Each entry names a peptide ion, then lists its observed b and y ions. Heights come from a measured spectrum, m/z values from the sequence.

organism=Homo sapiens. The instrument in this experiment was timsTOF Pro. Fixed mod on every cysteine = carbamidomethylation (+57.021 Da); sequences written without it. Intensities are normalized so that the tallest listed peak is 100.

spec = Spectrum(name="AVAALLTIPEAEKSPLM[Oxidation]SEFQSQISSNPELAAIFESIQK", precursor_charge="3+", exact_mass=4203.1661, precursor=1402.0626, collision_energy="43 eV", ms2={
    275.171: (100, "y2"),
    388.255: (67, "y3"),
    475.287: (75, "y4"),
    539.355: (43, "b6"),
    640.403: (40, "b7"),
    751.398: (40, "y6"),
    753.487: (56, "b8"),
    864.483: (90, "y7"),
    935.520: (47, "y8"),
    981.513: (42, "y18^2+"),
    1006.557: (38, "y9"),
    1179.662: (19, "b12"),
    1229.630: (50, "b23^2+"),
    1430.226: (51, "b27^2+")
})

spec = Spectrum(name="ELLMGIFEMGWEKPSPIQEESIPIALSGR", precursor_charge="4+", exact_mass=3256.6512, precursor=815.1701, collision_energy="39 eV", ms2={
    243.134: (9, "b2"),
    319.172: (28, "y3"),
    356.218: (99, "b3"),
    357.219: (30, "y7^2+"),
    413.761: (38, "y8^2+"),
    432.257: (28, "y4"),
    503.294: (25, "y5"),
    544.280: (44, "b5"),
    616.378: (6, "y6"),
    657.364: (28, "b6"),
    713.430: (100, "y7"),
    782.881: (53, "b13^2+"),
    804.432: (11, "b7"),
    826.515: (26, "y8"),
    847.460: (23, "y16^2+"),
    874.923: (13, "b15^2+"),
    913.547: (17, "y9"),
    923.449: (29, "b16^2+"),
    1044.021: (8, "b18^2+"),
    1596.859: (7, "y15")
})

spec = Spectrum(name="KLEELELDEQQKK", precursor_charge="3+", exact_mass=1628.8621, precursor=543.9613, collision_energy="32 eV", ms2={
    275.208: (17, "y2"),
    371.229: (20, "b3"),
    388.201: (31, "y6^2+"),
    403.266: (26, "y3"),
    444.743: (26, "y7^2+"),
    485.758: (36, "b8^2+"),
    500.271: (21, "b4"),
    509.264: (14, "y8^2+"),
    531.325: (33, "y4"),
    565.806: (19, "y9^2+"),
    613.356: (59, "b5"),
    614.309: (15, "b10^2+"),
    630.328: (21, "y10^2+"),
    660.367: (37, "y5"),
    694.849: (22, "y11^2+"),
    742.386: (5, "b12^2+"),
    742.398: (45, "b6"),
    751.391: (27, "y12^2+"),
    775.394: (100, "y6"),
    855.482: (20, "b7"),
    888.479: (47, "y7"),
    970.509: (15, "b8"),
    1017.521: (10, "y8"),
    1099.552: (14, "b9"),
    1130.605: (5, "y9")
})

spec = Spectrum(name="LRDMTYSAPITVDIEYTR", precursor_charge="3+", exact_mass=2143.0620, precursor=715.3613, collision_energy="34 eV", ms2={
    439.230: (98, "y3"),
    568.273: (89, "y4"),
    603.822: (96, "y10^2+"),
    617.308: (56, "b5"),
    625.316: (56, "b11^2+"),
    681.357: (72, "y5"),
    780.371: (75, "b6"),
    796.384: (76, "y6"),
    867.403: (100, "b7"),
    895.452: (21, "y7"),
    938.440: (48, "b8"),
    996.500: (47, "y8"),
    1109.584: (24, "y9"),
    1148.577: (58, "b10"),
    1206.636: (20, "y10"),
    1249.625: (18, "b11")
})

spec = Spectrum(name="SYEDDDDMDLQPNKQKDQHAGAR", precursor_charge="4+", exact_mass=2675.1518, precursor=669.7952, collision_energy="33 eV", ms2={
    251.103: (66, "b2"),
    374.215: (51, "y4"),
    495.172: (32, "b4"),
    511.274: (83, "y5"),
    626.829: (16, "y11^2+"),
    639.332: (31, "y6"),
    675.355: (81, "y12^2+"),
    739.385: (52, "y13^2+"),
    754.359: (38, "y7"),
    795.927: (53, "y14^2+"),
    840.253: (19, "b7"),
    853.440: (59, "y15^2+"),
    882.454: (34, "y8"),
    918.960: (100, "y16^2+"),
    976.474: (63, "y17^2+"),
    1010.513: (32, "y9"),
    1091.501: (47, "y19^2+"),
    1138.608: (53, "y10"),
    1349.703: (16, "y12")
})

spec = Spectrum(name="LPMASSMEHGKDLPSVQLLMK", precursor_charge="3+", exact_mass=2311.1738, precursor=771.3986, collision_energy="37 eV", ms2={
    391.237: (37, "y3"),
    413.222: (71, "b4"),
    458.270: (79, "y8^2+"),
    500.254: (19, "b5"),
    514.812: (70, "y9^2+"),
    642.789: (79, "b12^2+"),
    664.884: (47, "y12^2+"),
    699.331: (86, "b13^2+"),
    733.413: (71, "y13^2+"),
    840.908: (100, "b16^2+"),
    904.937: (43, "b17^2+"),
    915.533: (87, "y8"),
    950.487: (41, "y17^2+"),
    961.479: (75, "b18^2+"),
    984.428: (41, "b9"),
    986.006: (80, "y18^2+"),
    1028.617: (59, "y9"),
    1051.526: (27, "y19^2+"),
    1100.052: (49, "y20^2+")
})

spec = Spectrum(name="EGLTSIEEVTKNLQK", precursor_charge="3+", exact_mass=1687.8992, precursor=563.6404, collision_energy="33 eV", ms2={
    502.298: (44, "y4"),
    630.393: (61, "y5"),
    731.441: (79, "y6"),
    771.904: (82, "b14^2+"),
    780.436: (100, "y14^2+"),
    830.509: (86, "y7"),
    959.552: (75, "y8"),
    1088.595: (80, "y9")
})

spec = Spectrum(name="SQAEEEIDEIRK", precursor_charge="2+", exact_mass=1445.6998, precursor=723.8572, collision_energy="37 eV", ms2={
    287.135: (65, "b3"),
    303.214: (75, "y2"),
    416.178: (39, "b4"),
    416.298: (73, "y3"),
    545.220: (55, "b5"),
    545.341: (23, "y4"),
    660.367: (54, "y5"),
    674.263: (55, "b6"),
    773.452: (35, "y6"),
    902.374: (58, "b8"),
    902.494: (100, "y7"),
    1031.537: (60, "y8"),
    1160.579: (71, "y9"),
    1231.616: (29, "y10")
})

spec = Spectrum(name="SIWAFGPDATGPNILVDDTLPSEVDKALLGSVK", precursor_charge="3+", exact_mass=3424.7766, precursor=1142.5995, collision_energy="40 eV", ms2={
    387.203: (100, "b3"),
    458.240: (71, "b4"),
    605.308: (49, "b5"),
    616.403: (50, "y6"),
    662.330: (72, "b6"),
    671.882: (48, "y13^2+"),
    728.424: (4, "y14^2+"),
    945.446: (4, "b9"),
    1000.052: (46, "y19^2+"),
    1046.494: (34, "b10"),
    1103.516: (23, "b11"),
    1190.652: (34, "y23^2+"),
    1200.568: (23, "b12"),
    1241.176: (18, "y24^2+"),
    1342.758: (23, "y13"),
    1382.734: (39, "y27^2+"),
    1411.245: (29, "y28^2+"),
    1484.779: (58, "y29^2+")
})

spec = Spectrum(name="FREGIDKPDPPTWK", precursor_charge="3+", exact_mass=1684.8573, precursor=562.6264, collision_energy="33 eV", ms2={
    333.192: (88, "y2"),
    434.240: (59, "y3"),
    490.241: (42, "b4"),
    529.767: (83, "b9^2+"),
    531.293: (43, "y4"),
    578.293: (93, "b10^2+"),
    603.325: (53, "b5"),
    626.820: (55, "b11^2+"),
    628.345: (39, "y5"),
    677.344: (66, "b12^2+"),
    718.352: (59, "b6"),
    770.383: (100, "b13^2+"),
    840.425: (30, "y7"),
    846.447: (41, "b7"),
    968.520: (27, "y8"),
    1058.526: (30, "b9"),
    1253.652: (17, "y11")
})